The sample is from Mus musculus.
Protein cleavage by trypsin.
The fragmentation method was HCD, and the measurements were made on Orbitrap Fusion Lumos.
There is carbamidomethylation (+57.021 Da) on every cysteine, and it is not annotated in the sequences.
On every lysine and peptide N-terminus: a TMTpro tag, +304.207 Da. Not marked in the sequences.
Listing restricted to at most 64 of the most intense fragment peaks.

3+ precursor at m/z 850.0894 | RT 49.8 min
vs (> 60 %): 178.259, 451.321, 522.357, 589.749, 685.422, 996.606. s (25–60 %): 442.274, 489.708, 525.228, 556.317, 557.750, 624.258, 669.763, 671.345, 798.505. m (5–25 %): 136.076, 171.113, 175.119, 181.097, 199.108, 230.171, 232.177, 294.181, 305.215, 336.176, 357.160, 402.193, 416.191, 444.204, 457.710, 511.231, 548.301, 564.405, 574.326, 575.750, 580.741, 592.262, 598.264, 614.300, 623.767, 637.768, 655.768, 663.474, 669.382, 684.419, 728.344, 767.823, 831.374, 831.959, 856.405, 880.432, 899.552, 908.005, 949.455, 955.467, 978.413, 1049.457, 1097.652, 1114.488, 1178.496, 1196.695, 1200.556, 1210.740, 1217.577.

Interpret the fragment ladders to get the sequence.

Taking the precursor at m/z 850.0894 with its charge of 3+, we get a neutral mass of 2547.246 Da.

We read the y series from the C-terminus, starting from water plus a proton (19.018):
y1 451.321: +432.303 = K(+304.21)
y2 522.357: +71.036 = A
y3 685.422: +163.065 = Y
y4 798.505: +113.083 = L/I
y5 899.552: +101.047 = T
y6 996.606: +97.054 = P
y7 1097.652: +101.046 = T
y8 1210.740: +113.088 = L/I
Beyond the last y ion, up to the whole peptide (MH+): 1337.51 = a gap that this step does not resolve

Stepping through the b ions from the N-terminus, beginning from a proton (1.007):
b1 442.274: +441.267 = H with the terminal +304.21
b2 556.317: +114.043 = N
b3 671.345: +115.028 = tentatively D
b4 831.374: +160.029 = C(+57.02)
b5 978.413: +147.039 = M(+15.99)
b6 1049.457: +71.044 = A
b7 1178.496: +129.039 = E

The complement of y 1210.740 lies 160.02 from b 1178.496: C(+57.02)

Reading, N- to C-terminus: HN[115.028 Da]CM[Oxidation]AECLTPTLYAK (unresolved stretches are given as masses). Read L as L or I.

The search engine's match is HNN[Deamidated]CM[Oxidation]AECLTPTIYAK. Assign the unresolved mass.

Gap 115.028 -> N[Deamidated] (115.027)
Whole peptide: calculated 2547.242 Da, measured 2547.246.

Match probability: 95%
Peak labels:
136.076,imm Y
171.113,internal TP-CO
181.097,internal TP-H2O
199.108,internal TP
305.215,cleaved tag
336.176,b3^2
416.191,b4^2
442.274,b1
451.321,y1
489.708,b5^2
522.357,y2
525.228,b6^2
556.317,b2
580.741,b7-H2O^2
589.749,b7^2
669.763,b8^2
671.345,b3
685.422,y3
767.823,b10-H2O^2
798.505,y4
831.374,b4
899.552,y5
978.413,b5
996.606,y6
1049.457,b6
1097.652,y7
1114.488,b7-CH4SO
1178.496,b7
1210.740,y8